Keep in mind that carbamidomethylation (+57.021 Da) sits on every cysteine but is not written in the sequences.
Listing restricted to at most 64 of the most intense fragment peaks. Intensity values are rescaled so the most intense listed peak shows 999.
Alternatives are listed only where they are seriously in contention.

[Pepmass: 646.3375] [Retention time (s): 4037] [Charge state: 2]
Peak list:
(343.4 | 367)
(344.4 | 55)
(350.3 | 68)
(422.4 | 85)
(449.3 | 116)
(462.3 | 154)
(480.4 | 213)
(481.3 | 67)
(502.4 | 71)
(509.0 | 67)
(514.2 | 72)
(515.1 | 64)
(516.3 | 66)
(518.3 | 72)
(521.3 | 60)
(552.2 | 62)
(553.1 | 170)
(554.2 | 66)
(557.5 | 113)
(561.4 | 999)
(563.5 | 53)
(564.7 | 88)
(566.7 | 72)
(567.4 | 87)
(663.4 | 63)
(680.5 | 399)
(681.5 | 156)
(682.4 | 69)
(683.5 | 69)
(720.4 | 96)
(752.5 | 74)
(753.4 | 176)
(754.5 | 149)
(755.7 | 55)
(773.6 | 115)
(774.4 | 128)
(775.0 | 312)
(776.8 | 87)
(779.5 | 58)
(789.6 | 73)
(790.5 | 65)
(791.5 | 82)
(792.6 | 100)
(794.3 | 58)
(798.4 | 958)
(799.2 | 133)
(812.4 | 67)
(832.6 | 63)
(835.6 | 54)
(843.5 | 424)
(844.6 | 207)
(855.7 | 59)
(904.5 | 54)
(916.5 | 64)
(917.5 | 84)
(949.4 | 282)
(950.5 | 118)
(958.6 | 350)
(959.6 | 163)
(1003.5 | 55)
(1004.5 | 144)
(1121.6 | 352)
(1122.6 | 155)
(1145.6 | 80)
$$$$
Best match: VAYDYSIHPVK
Match probability: 0.99
Alternative assignments: none in contention
Share of listed intensity explained: 50% | Bond coverage: 7 of 10 | Protein: Uncharacterized protein (Bd2680, Q6MJT8) | Position in protein: 932-942 | Precursor neutral mass: 1290.660 Da
Peaks accounted for: {"y9(2+)": 561.4, "y7": 843.5, "y6": 680.5, "y3": 343.4, "y9": 1121.6, "y8": 958.6, "b8": 949.4, "y4": 480.4, "y7 isotope": 844.6, "y8 isotope": 959.6, "y6 isotope": 681.5, "y9 isotope": 1122.6, "y4-H2O": 462.3, "b8 isotope": 950.5, "b4": 449.3, "y7(2+)": 422.4, "b10": 1145.6, "y4 isotope": 481.3, "b7": 812.4, "y6-NH3": 663.4}

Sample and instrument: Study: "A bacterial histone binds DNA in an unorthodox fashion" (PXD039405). Recorded for this sample: organism: Bdellovibrio bacteriovorus; material: cells; extract: sucrose gradient top fraction (soluble cytosolic proteins); method: LTQ Orbitrap Velos, CID, 120 min stepped gradient. The proteins had been digested by trypsin. The fragmentation method was CID. MS2 resolution: low (0.5 m/z tolerance).